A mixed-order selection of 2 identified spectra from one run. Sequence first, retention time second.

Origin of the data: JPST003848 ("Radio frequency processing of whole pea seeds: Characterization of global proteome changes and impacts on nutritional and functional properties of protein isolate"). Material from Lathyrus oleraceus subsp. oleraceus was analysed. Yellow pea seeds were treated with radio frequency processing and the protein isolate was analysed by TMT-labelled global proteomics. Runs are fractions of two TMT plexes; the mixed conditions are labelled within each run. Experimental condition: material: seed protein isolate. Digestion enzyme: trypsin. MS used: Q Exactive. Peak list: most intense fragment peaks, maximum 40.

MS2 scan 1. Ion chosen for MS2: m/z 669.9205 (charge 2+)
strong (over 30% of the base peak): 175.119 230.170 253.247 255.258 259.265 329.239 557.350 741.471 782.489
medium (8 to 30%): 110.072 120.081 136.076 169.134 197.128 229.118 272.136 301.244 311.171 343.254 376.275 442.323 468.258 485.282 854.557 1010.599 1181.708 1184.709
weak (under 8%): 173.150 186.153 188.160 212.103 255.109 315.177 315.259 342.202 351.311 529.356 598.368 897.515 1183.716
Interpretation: [TMT6plex]-VLDLAIPVNR, probability 0.99
Fragment matches: 169.134 is internal-PV-CO | 175.119 is y1+ | 197.128 is internal-PV | 229.118 is internal-LD | 230.170 is whole tag | 272.136 is y2-NH3+ | 301.244 is a1+ | 311.171 is internal-PVN | 329.239 is b1+ | 342.202 is internal-LDL | 442.323 is b2+ | 468.258 is y4-NH3+ | 485.282 is y4+ | 529.356 is a3+ | 557.350 is b3+ | 598.368 is y5+ | 741.471 is b5+ | 782.489 is y7+ | 854.557 is b6+ | 897.515 is y8+ | 1010.599 is y9+
tR = 66.9 min

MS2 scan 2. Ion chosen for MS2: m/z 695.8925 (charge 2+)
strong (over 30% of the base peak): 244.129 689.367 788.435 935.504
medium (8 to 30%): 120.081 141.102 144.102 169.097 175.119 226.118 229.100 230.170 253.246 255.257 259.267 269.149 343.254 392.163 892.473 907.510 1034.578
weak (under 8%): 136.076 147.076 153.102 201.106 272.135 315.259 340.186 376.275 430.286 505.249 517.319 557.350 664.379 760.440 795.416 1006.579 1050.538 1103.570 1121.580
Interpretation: [TMT6plex]-LSSGDVFVIPAG, probability 0.99
Fragment matches: 120.081 is imm. F | 141.102 is internal-PA-CO | 147.076 is y2+ | 169.097 is internal-PA | 226.118 is y3-H2O+ | 230.170 is whole tag | 244.129 is y3+ | 315.259 is a1+ | 343.254 is b1+ | 430.286 is b2+ | 517.319 is b3+ | 689.367 is b5+ | 760.440 is a6+ | 788.435 is b6+ | 907.510 is a7+ | 935.504 is b7+ | 1006.579 is a8+ | 1034.578 is b8+
tR = 79.3 min